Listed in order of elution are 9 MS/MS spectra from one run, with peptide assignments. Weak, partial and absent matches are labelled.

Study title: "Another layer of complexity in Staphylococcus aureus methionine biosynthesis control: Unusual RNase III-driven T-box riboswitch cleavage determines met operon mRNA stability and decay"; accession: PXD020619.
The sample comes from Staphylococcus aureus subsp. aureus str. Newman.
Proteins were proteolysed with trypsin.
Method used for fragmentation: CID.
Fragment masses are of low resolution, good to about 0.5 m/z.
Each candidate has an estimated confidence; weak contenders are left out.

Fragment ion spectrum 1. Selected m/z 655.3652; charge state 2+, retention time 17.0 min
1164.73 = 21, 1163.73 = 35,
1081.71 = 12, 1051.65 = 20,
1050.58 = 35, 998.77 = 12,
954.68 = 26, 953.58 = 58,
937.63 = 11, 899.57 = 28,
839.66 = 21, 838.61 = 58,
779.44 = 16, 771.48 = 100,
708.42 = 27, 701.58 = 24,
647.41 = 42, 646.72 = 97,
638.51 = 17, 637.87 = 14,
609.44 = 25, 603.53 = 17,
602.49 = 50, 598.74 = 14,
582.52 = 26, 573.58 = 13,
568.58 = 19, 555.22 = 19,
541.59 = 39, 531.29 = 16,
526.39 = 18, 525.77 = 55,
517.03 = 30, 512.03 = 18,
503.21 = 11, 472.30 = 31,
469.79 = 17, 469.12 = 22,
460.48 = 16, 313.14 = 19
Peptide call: (+57.02)-GNKDHVASALIK
ID confidence: medium, 80%
Close rivals: other (very low, 20%)
Measured neutral mass: 1308.716 Da
Peaks accounted for:
1164.73 = 21 = b11 M+1, 1163.73 = 35 = b11,
1081.71 = 12 = y10, 1051.65 = 20 = b10 M+1,
1050.58 = 35 = b10, 998.77 = 12 = ?,
954.68 = 26 = y9 M+1, 953.58 = 58 = y9,
937.63 = 11 = b9, 899.57 = 28 = ?,
839.66 = 21 = y8 M+1, 838.61 = 58 = y8,
779.44 = 16 = b7, 771.48 = 100 = ?,
708.42 = 27 = b6, 701.58 = 24 = y7,
647.41 = 42 = ?, 646.72 = 97 = parent-H2O++,
638.51 = 17 = ?, 637.87 = 14 = ?,
609.44 = 25 = b5, 603.53 = 17 = y6 M+1,
602.49 = 50 = y6, 598.74 = 14 = ?,
582.52 = 26 = b11++, 573.58 = 13 = ?,
568.58 = 19 = ?, 555.22 = 19 = ?,
541.59 = 39 = y10++, 531.29 = 16 = y5,
526.39 = 18 = ?, 525.77 = 55 = b10++,
517.03 = 30 = ?, 512.03 = 18 = ?,
503.21 = 11 = ?, 472.30 = 31 = b4,
469.79 = 17 = ?, 469.12 = 22 = ?,
460.48 = 16 = ?, 313.14 = 19 = ?

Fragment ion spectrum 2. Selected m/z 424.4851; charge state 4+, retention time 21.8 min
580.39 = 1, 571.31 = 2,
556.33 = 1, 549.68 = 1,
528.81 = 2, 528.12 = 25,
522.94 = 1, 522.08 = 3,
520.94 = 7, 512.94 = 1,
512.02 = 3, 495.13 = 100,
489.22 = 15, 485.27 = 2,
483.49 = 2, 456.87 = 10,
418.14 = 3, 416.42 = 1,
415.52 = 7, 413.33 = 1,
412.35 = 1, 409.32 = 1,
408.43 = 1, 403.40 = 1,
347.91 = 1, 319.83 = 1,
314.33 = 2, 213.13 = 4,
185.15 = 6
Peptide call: (+57.02)-LVDKAAQSNLIHSNK
ID confidence: very low, 30%
Close rivals: LVDK(+57.02)AAQSNLIHSNK (very low, 30%); LVD(+57.02)KAAQSNLIHSNK (very low, 10%); other (very low, 30%)
Positional isomers that this scan does not fully resolve.
Measured neutral mass: 1693.911 Da
Peaks accounted for, assuming the first:
580.39 = 1 = ?, 571.31 = 2 = ?,
556.33 = 1 = ?, 549.68 = 1 = ?,
528.81 = 2 = ?, 528.12 = 25 = ?,
522.94 = 1 = ?, 522.08 = 3 = ?,
520.94 = 7 = y9++, 512.94 = 1 = ?,
512.02 = 3 = ?, 495.13 = 100 = b4-H2O,
489.22 = 15 = ?, 485.27 = 2 = ?,
483.49 = 2 = ?, 456.87 = 10 = y8++,
418.14 = 3 = ?, 416.42 = 1 = ?,
415.52 = 7 = ?, 413.33 = 1 = ?,
412.35 = 1 = ?, 409.32 = 1 = ?,
408.43 = 1 = ?, 403.40 = 1 = ?,
347.91 = 1 = ?, 319.83 = 1 = ?,
314.33 = 2 = ?, 213.13 = 4 = ?,
185.15 = 6 = ?

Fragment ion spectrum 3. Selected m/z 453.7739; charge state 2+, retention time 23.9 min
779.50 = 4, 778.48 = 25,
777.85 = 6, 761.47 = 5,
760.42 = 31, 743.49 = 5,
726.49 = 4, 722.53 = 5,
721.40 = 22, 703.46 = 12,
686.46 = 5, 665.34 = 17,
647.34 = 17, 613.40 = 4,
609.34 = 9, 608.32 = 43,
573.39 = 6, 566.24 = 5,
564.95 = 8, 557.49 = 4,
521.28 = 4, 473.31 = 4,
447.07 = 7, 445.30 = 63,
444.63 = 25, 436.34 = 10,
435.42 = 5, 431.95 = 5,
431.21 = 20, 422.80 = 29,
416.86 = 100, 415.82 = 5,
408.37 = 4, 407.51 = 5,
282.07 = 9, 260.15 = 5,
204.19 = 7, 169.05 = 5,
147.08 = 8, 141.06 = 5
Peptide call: (+57.02)-KLSNFLK
ID confidence: low, 55%
Close rivals: K(+57.02)LSNFLK (very low, 15%); other (very low, 30%)
Positional isomers that this scan does not fully resolve.
Measured neutral mass: 905.533 Da
Peaks accounted for, assuming the first:
779.50 = 4 = ?, 778.48 = 25 = ?,
777.85 = 6 = ?, 761.47 = 5 = b6 M+1,
760.42 = 31 = b6, 743.49 = 5 = b6-NH3,
726.49 = 4 = ?, 722.53 = 5 = y6 M+1,
721.40 = 22 = y6, 703.46 = 12 = y6-H2O,
686.46 = 5 = ?, 665.34 = 17 = ?,
647.34 = 17 = b5, 613.40 = 4 = ?,
609.34 = 9 = y5 M+1, 608.32 = 43 = y5,
573.39 = 6 = ?, 566.24 = 5 = ?,
564.95 = 8 = ?, 557.49 = 4 = ?,
521.28 = 4 = y4, 473.31 = 4 = ?,
447.07 = 7 = ?, 445.30 = 63 = ?,
444.63 = 25 = parent-H2O++, 436.34 = 10 = ?,
435.42 = 5 = ?, 431.95 = 5 = ?,
431.21 = 20 = ?, 422.80 = 29 = ?,
416.86 = 100 = ?, 415.82 = 5 = ?,
408.37 = 4 = ?, 407.51 = 5 = ?,
282.07 = 9 = b2-NH3, 260.15 = 5 = y2,
204.19 = 7 = ?, 169.05 = 5 = ?,
147.08 = 8 = y1, 141.06 = 5 = ?

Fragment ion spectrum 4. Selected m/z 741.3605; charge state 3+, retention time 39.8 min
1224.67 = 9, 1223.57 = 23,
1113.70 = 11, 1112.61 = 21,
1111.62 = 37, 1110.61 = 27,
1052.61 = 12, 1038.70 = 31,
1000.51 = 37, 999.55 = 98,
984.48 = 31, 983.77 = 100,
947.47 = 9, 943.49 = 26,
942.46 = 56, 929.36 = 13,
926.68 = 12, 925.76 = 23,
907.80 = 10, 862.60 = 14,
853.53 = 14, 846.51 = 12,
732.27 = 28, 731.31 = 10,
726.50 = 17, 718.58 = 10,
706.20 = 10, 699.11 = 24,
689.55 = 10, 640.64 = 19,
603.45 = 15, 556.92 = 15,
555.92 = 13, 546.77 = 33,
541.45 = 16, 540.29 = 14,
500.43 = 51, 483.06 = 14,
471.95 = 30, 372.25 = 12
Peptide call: (+57.02)-AKDGASC(+57.02)VTYIGPNGAGHYVK
ID confidence: medium, 65%
Close rivals: AK(+57.02)DGASC(+57.02)VTYIGPNGAGHYVK (very low, 5%); other (very low, 30%)
Positional isomers that this scan does not fully resolve.
Measured neutral mass: 2221.060 Da
Peaks accounted for, assuming the first:
1224.67 = 9 = b11 M+1, 1223.57 = 23 = b11,
1113.70 = 11 = ?, 1112.61 = 21 = ?,
1111.62 = 37 = ?, 1110.61 = 27 = b10,
1052.61 = 12 = ?, 1038.70 = 31 = b20++,
1000.51 = 37 = y10 M+1, 999.55 = 98 = y10,
984.48 = 31 = ?, 983.77 = 100 = y19++,
947.47 = 9 = b9, 943.49 = 26 = y9 M+1,
942.46 = 56 = y9, 929.36 = 13 = b9-H2O,
926.68 = 12 = ?, 925.76 = 23 = ?,
907.80 = 10 = b18++, 862.60 = 14 = ?,
853.53 = 14 = ?, 846.51 = 12 = b8,
732.27 = 28 = ?, 731.31 = 10 = y7,
726.50 = 17 = ?, 718.58 = 10 = ?,
706.20 = 10 = ?, 699.11 = 24 = y20+++,
689.55 = 10 = ?, 640.64 = 19 = ?,
603.45 = 15 = y5, 556.92 = 15 = y11++,
555.92 = 13 = b10++, 546.77 = 33 = ?,
541.45 = 16 = ?, 540.29 = 14 = ?,
500.43 = 51 = y10++ or b5, 483.06 = 14 = ?,
471.95 = 30 = y9++, 372.25 = 12 = b3

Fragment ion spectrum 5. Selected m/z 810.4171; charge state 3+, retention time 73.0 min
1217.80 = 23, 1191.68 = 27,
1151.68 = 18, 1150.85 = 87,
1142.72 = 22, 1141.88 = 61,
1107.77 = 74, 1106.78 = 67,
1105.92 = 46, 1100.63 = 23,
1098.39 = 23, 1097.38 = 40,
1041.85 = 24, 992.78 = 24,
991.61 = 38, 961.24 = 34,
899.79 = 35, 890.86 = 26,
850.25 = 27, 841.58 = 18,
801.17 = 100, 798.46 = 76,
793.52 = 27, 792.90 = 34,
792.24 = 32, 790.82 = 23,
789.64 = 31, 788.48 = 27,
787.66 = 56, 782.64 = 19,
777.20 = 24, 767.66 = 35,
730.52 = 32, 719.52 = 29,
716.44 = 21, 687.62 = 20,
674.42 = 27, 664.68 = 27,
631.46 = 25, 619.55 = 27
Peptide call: KSYELLNHDHSLNFVGNIEAK with an M+1 precursor
ID confidence: fairly high, 95%
Close rivals: none
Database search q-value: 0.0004
Measured neutral mass: 2428.229 Da (M+1 peak)
Peaks accounted for:
1217.80 = 23 = ?, 1191.68 = 27 = y11,
1151.68 = 18 = ?, 1150.85 = 87 = y20++,
1142.72 = 22 = ?, 1141.88 = 61 = b20++,
1107.77 = 74 = ?, 1106.78 = 67 = ?,
1105.92 = 46 = b19++, 1100.63 = 23 = b9,
1098.39 = 23 = ?, 1097.38 = 40 = ?,
1041.85 = 24 = b18++, 992.78 = 24 = y9 M+1,
991.61 = 38 = y9, 961.24 = 34 = y17++,
899.79 = 35 = b15++, 890.86 = 26 = ?,
850.25 = 27 = b14++, 841.58 = 18 = ?,
801.17 = 100 = ?, 798.46 = 76 = ?,
793.52 = 27 = ?, 792.90 = 34 = ?,
792.24 = 32 = ?, 790.82 = 23 = ?,
789.64 = 31 = ?, 788.48 = 27 = ?,
787.66 = 56 = ?, 782.64 = 19 = ?,
777.20 = 24 = ?, 767.66 = 35 = y20+++ or b13-H2O++,
730.52 = 32 = y7, 719.52 = 29 = b12++,
716.44 = 21 = b6-H2O, 687.62 = 20 = ?,
674.42 = 27 = ?, 664.68 = 27 = ?,
631.46 = 25 = y6, 619.55 = 27 = b10++

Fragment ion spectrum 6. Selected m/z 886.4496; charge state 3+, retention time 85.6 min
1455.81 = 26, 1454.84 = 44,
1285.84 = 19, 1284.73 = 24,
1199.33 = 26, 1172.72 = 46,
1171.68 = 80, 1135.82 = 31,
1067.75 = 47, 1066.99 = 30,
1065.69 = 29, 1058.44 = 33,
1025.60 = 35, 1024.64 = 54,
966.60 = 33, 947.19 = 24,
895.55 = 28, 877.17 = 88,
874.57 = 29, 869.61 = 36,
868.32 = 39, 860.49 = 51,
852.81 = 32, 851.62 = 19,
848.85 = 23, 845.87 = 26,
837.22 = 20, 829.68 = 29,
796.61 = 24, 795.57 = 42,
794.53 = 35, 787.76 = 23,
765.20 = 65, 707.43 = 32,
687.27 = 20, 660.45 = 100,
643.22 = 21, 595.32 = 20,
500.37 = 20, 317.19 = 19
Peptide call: GMVVHPSPGHYTNTLVNGLMYQIK with an M+1 precursor
ID confidence: fairly high, 85%
Close rivals: other (very low, 15%)
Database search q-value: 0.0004
Measured neutral mass: 2656.327 Da (M+1 peak)
Peaks accounted for:
1455.81 = 26 = ?, 1454.84 = 44 = ?,
1285.84 = 19 = ?, 1284.73 = 24 = ?,
1199.33 = 26 = b22++, 1172.72 = 46 = ?,
1171.68 = 80 = ?, 1135.82 = 31 = y20++,
1067.75 = 47 = ?, 1066.99 = 30 = y19++,
1065.69 = 29 = y9, 1058.44 = 33 = ?,
1025.60 = 35 = ?, 1024.64 = 54 = ?,
966.60 = 33 = y8, 947.19 = 24 = ?,
895.55 = 28 = ?, 877.17 = 88 = ?,
874.57 = 29 = ?, 869.61 = 36 = ?,
868.32 = 39 = ?, 860.49 = 51 = ?,
852.81 = 32 = y7, 851.62 = 19 = ?,
848.85 = 23 = ?, 845.87 = 26 = b16++,
837.22 = 20 = b16-H2O++, 829.68 = 29 = y14++,
796.61 = 24 = ?, 795.57 = 42 = y6,
794.53 = 35 = ?, 787.76 = 23 = b15-H2O++,
765.20 = 65 = ?, 707.43 = 32 = ?,
687.27 = 20 = ?, 660.45 = 100 = ?,
643.22 = 21 = ?, 595.32 = 20 = ?,
500.37 = 20 = b10++, 317.19 = 19 = ?

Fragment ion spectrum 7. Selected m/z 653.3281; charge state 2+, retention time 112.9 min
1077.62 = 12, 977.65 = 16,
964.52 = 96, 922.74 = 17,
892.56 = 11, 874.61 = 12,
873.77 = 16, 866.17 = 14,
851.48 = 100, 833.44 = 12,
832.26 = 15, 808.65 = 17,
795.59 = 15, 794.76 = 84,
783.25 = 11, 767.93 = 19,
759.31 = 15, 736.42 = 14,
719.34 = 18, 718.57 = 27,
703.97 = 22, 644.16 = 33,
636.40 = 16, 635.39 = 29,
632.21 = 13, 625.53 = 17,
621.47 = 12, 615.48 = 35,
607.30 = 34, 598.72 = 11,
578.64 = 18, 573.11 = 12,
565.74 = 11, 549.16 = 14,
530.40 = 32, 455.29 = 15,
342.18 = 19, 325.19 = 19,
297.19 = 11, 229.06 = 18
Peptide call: (+57.02)-NGLIDDFDIAR
ID confidence: medium, 70%
Close rivals: other (very low, 30%)
Measured neutral mass: 1304.642 Da
Peaks accounted for:
1077.62 = 12 = y9, 977.65 = 16 = ?,
964.52 = 96 = y8, 922.74 = 17 = ?,
892.56 = 11 = ?, 874.61 = 12 = ?,
873.77 = 16 = ?, 866.17 = 14 = ?,
851.48 = 100 = y7, 833.44 = 12 = ?,
832.26 = 15 = b7, 808.65 = 17 = ?,
795.59 = 15 = ?, 794.76 = 84 = ?,
783.25 = 11 = ?, 767.93 = 19 = ?,
759.31 = 15 = ?, 736.42 = 14 = y6,
719.34 = 18 = ?, 718.57 = 27 = ?,
703.97 = 22 = ?, 644.16 = 33 = parent-H2O++,
636.40 = 16 = ?, 635.39 = 29 = ?,
632.21 = 13 = ?, 625.53 = 17 = ?,
621.47 = 12 = y5, 615.48 = 35 = ?,
607.30 = 34 = ?, 598.72 = 11 = ?,
578.64 = 18 = ?, 573.11 = 12 = ?,
565.74 = 11 = ?, 549.16 = 14 = ?,
530.40 = 32 = y9-H2O++, 455.29 = 15 = b4,
342.18 = 19 = b3, 325.19 = 19 = b3-NH3,
297.19 = 11 = ?, 229.06 = 18 = b2

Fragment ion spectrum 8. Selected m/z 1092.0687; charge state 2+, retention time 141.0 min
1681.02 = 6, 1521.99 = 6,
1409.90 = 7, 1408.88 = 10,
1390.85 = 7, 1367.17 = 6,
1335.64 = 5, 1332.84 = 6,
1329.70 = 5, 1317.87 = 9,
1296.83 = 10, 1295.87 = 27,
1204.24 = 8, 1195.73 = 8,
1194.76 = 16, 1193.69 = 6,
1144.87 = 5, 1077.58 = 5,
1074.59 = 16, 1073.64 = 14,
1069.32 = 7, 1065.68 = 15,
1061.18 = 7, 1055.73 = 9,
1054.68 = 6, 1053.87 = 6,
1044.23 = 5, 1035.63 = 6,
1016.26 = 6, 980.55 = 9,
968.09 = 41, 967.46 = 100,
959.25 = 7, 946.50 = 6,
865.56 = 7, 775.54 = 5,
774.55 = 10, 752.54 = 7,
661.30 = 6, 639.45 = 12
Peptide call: WSEEELLTTIDLLHLQNK with an M+1 precursor
ID confidence: fairly high, 90%
Close rivals: none
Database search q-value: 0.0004
Measured neutral mass: 2182.123 Da (M+1 peak)
Peaks accounted for:
1681.02 = 6 = b14, 1521.99 = 6 = y13,
1409.90 = 7 = y12 M+1, 1408.88 = 10 = y12,
1390.85 = 7 = y12-H2O, 1367.17 = 6 = ?,
1335.64 = 5 = ?, 1332.84 = 6 = ?,
1329.70 = 5 = ?, 1317.87 = 9 = b11,
1296.83 = 10 = y11 M+1, 1295.87 = 27 = y11,
1204.24 = 8 = ?, 1195.73 = 8 = y10 M+1,
1194.76 = 16 = y10, 1193.69 = 6 = ?,
1144.87 = 5 = ?, 1077.58 = 5 = ?,
1074.59 = 16 = ?, 1073.64 = 14 = ?,
1069.32 = 7 = ?, 1065.68 = 15 = ?,
1061.18 = 7 = ?, 1055.73 = 9 = ?,
1054.68 = 6 = ?, 1053.87 = 6 = ?,
1044.23 = 5 = ?, 1035.63 = 6 = ?,
1016.26 = 6 = ?, 980.55 = 9 = y8,
968.09 = 41 = ?, 967.46 = 100 = ?,
959.25 = 7 = ?, 946.50 = 6 = ?,
865.56 = 7 = y7, 775.54 = 5 = b6 M+1,
774.55 = 10 = b6, 752.54 = 7 = y6,
661.30 = 6 = b5, 639.45 = 12 = y5

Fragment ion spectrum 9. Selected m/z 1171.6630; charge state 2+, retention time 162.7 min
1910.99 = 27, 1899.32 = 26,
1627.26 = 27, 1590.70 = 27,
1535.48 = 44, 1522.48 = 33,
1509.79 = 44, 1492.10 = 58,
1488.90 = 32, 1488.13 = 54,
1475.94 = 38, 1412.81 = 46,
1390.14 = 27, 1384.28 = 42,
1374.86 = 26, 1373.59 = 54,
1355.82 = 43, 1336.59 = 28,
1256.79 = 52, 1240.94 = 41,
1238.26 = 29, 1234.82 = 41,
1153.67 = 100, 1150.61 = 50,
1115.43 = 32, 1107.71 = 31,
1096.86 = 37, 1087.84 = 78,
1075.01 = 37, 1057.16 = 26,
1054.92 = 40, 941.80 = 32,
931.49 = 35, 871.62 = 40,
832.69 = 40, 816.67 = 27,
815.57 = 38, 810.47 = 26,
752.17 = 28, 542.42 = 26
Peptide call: TAIIIDDIIDTAGTITLAAQ(+0.98)ALK
ID confidence: very low, 15%
Close rivals: TAIIIDDIIDTAGTITLAAQALK with an M+1 precursor (very low, 15%); other (medium, 70%)
The 1 Da shift has two readings: isotope or deamidation.
Measured neutral mass: 2341.311 Da
Peaks accounted for, assuming the first:
1910.99 = 27 = ?, 1899.32 = 26 = ?,
1627.26 = 27 = ?, 1590.70 = 27 = ?,
1535.48 = 44 = ?, 1522.48 = 33 = ?,
1509.79 = 44 = ?, 1492.10 = 58 = ?,
1488.90 = 32 = ?, 1488.13 = 54 = y15,
1475.94 = 38 = ?, 1412.81 = 46 = ?,
1390.14 = 27 = ?, 1384.28 = 42 = ?,
1374.86 = 26 = y14, 1373.59 = 54 = ?,
1355.82 = 43 = ?, 1336.59 = 28 = ?,
1256.79 = 52 = ?, 1240.94 = 41 = ?,
1238.26 = 29 = ?, 1234.82 = 41 = ?,
1153.67 = 100 = ?, 1150.61 = 50 = ?,
1115.43 = 32 = ?, 1107.71 = 31 = ?,
1096.86 = 37 = ?, 1087.84 = 78 = y11,
1075.01 = 37 = ?, 1057.16 = 26 = ?,
1054.92 = 40 = ?, 941.80 = 32 = ?,
931.49 = 35 = ?, 871.62 = 40 = ?,
832.69 = 40 = ?, 816.67 = 27 = ?,
815.57 = 38 = ?, 810.47 = 26 = ?,
752.17 = 28 = ?, 542.42 = 26 = ?